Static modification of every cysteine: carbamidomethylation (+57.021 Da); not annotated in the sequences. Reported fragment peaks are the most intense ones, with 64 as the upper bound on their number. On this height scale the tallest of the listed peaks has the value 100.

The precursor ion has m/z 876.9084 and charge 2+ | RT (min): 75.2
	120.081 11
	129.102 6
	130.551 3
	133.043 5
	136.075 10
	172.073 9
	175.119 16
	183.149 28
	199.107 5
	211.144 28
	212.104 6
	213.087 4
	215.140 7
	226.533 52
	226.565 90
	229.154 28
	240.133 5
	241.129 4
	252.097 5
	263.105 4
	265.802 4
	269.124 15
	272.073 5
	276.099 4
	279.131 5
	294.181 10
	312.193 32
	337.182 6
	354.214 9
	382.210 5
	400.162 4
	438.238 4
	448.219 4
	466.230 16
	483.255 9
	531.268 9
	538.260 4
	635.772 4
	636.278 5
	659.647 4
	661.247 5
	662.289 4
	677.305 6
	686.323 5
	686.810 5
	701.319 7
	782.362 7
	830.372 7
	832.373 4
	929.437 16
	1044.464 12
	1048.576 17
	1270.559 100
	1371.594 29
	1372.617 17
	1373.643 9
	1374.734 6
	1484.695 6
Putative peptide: GNPLTPEDVEYSFER [99%]
Chemical formula: C77H113N19O28
Calculated monoisotopic mass: 1751.8002 Da
Backbone bonds with an ion: 10 of 14
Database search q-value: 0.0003
Observed mass: 1751.802 Da
Peptide ends: one end was not made by the enzyme
Order not fixed by the main ion series: G1-N2, P6-E7, S12-E14
Fragment assignments: 175.119 is y(1), 538.260 is y(4), 701.319 is y(5), 830.372 is y(6), 929.437 is y(7), 1044.464 is y(8), 1270.559 is y(10), 635.772 is y(10)++, 1371.594 is y(11), 1484.695 is y(12), 172.073 is b(2), 269.124 is b(3), 382.210 is b(4), 483.255 is b(5), 677.305 is y(11)-H2O++, 782.362 is y(13)-H2O++, 252.097 is b(3)-NH3, 466.230 is b(5)-NH3, 241.129 is a(3), 354.214 is a(4), 294.181 is internal PLT-H2O, 312.193 is internal PLT, 120.081 is imm F, 136.075 is imm Y, 636.278 is y(10)++ M+1

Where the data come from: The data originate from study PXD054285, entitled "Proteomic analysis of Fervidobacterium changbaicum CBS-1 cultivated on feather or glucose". Material from Fervidobacterium changbaicum was analysed. Bead-beating protein extraction, short SDS-PAGE migration, single band excision, cysteine alkylation, trypsin digestion; Exploris 480 data-dependent acquisition, label-free spectral counting. Experimental condition: strain: CBS-1; genome: CP026721. The digest was prepared with trypsin. Acquisition instrument: Orbitrap Exploris 480.